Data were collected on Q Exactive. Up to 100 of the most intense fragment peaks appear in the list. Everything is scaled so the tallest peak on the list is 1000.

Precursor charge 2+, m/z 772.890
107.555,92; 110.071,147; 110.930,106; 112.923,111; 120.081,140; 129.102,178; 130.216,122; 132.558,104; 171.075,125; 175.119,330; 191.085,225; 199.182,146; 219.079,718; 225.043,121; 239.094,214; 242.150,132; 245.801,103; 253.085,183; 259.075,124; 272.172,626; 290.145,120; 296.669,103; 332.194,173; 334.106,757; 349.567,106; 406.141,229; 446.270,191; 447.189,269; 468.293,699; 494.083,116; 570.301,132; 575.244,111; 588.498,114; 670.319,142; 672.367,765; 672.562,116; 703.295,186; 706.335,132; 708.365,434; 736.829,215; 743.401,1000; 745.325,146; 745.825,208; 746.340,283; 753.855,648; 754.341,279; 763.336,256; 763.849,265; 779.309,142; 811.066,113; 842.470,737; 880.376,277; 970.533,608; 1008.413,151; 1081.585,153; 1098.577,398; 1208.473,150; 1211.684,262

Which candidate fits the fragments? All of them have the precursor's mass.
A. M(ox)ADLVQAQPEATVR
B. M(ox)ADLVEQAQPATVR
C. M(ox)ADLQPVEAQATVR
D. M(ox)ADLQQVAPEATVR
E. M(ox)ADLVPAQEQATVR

D

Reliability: 0.99
Fragment annotation: 175.119 [y1] | 446.270 [y4] | 672.367 [y6] | 743.401 [y7] | 842.470 [y8] | 970.533 [y9] | 1098.577 [y10] | 1211.684 [y11] | 219.079 [b2] | 334.106 [b3] | 447.189 [b4] | 575.244 [b5] | 703.295 [b6] | 191.085 [a2] | 242.150 [int. LQ]